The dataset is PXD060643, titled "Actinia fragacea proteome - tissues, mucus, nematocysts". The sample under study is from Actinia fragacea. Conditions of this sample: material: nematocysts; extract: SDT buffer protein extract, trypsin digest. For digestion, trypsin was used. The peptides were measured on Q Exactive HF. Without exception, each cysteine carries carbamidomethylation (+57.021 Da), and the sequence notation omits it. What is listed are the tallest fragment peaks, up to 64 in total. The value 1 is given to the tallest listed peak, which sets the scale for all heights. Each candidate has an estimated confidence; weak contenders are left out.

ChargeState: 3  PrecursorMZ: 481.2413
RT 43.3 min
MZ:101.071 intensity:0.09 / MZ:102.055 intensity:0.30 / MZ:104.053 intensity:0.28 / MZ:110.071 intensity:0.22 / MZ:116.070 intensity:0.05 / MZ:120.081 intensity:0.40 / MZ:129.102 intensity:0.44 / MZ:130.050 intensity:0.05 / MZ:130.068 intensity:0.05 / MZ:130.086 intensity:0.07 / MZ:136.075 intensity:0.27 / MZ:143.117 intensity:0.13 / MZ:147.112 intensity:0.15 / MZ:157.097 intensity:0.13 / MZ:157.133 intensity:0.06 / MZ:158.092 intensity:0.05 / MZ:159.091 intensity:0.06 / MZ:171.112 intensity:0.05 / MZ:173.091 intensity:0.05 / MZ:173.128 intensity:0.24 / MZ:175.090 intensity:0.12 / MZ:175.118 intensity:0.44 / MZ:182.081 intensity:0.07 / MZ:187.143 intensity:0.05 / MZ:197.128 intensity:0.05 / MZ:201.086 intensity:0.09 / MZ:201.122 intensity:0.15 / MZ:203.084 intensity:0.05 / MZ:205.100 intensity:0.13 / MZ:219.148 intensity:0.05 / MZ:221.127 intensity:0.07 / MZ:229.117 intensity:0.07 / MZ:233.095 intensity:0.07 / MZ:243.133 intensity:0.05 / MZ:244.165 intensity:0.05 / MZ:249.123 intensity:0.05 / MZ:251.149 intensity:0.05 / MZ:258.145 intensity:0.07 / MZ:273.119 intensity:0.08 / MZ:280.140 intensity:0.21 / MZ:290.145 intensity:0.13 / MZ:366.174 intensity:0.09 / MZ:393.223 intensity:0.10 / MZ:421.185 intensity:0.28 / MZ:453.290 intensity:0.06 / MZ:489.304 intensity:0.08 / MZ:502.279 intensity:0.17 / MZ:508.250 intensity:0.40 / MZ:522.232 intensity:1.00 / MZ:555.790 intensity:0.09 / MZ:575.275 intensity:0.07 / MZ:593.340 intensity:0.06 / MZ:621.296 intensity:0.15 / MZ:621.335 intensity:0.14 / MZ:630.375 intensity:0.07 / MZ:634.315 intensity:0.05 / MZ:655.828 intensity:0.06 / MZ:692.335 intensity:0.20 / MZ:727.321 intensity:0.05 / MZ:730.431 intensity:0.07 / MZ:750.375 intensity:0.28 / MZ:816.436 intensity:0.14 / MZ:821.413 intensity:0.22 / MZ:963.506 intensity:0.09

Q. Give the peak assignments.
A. 175.118 is y1 +R, 290.145 is y2 +D, 421.185 is y3 +M, 522.232 is y4 +T, 621.296 is y5 +V, 692.335 is y6 +A, 280.140 is b3 +AAH, 393.223 is b4 +L, 508.250 is b5 +D, 621.335 is b6 +I, 750.375 is b7 +E, 821.413 is b8 +A, 158.092 is y1-NH3, 273.119 is y2-NH3, 593.340 is a6, 143.117 is internal AV-CO, 171.112 is internal AV, 173.091 is internal EA-CO, 173.128 is internal VT-CO, 201.086 is internal EA, 201.122 is internal VT, 205.100 is internal TM-CO, 229.117 is internal LD, 233.095 is internal TM, 243.133 is internal IE, 251.149 is internal HL, 366.174 is internal HLD, 102.055 is imm. E, 104.053 is imm. M, 110.071 is imm. H

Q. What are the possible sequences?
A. AAHLDIEAVTMDR [confident, 99%]

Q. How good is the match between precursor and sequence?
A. theoretical_mz=481.2416; error=-0.7 ppm.